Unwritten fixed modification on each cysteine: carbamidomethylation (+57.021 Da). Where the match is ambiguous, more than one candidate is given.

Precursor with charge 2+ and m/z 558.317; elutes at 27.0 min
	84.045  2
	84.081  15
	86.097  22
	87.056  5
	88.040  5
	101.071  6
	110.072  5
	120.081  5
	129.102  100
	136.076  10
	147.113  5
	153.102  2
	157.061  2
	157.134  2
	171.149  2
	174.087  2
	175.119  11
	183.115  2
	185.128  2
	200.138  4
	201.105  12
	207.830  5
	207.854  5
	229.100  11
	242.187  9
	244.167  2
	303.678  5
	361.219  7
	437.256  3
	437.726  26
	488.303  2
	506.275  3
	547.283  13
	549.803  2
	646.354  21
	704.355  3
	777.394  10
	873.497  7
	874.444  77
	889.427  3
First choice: LKPMVADVSR
Estimated confidence: secure, 99%
Close rivals: none in contention
Cleavages seen: 6 of 9 | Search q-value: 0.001 | Observed mass: 1114.619 Da
Matched peaks:
	84.045  2 [?]
	84.081  15 [K-NH3 immonium]
	86.097  22 [L/I immonium]
	87.056  5 [?]
	88.040  5 [D immonium]
	101.071  6 [?]
	110.072  5 [?]
	120.081  5 [?]
	129.102  100 [?]
	136.076  10 [?]
	147.113  5 [?]
	153.102  2 [?]
	157.061  2 [?]
	157.134  2 [?]
	171.149  2 [?]
	174.087  2 [?]
	175.119  11 [y1]
	183.115  2 [?]
	185.128  2 [?]
	200.138  4 [?]
	201.105  12 [int. PM-CO]
	207.830  5 [?]
	207.854  5 [?]
	229.100  11 [int. PM]
	242.187  9 [b2]
	244.167  2 [?]
	303.678  5 [?]
	361.219  7 [y3]
	437.256  3 [?]
	437.726  26 [y8 2+]
	488.303  2 [?]
	506.275  3 [?]
	547.283  13 [y5]
	549.803  2 [precursor-NH3 2+]
	646.354  21 [y6]
	704.355  3 [?]
	777.394  10 [y7]
	873.497  7 [?]
	874.444  77 [y8]
	889.427  3 [?]

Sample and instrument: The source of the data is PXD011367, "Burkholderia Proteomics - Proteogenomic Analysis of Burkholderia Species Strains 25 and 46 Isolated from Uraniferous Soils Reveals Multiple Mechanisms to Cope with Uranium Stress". Sample origin: Burkholderia sp. H5.7(2011). Sample conditions: strain: SRS-46; genome: SAMN08567954; material: cells; treatment: uranyl nitrate; dose: 1000 µM uranium; time: 1 day; medium: 4 M medium with 0.04% yeast extract. Protease: trypsin. Acquisition instrument: Q Exactive.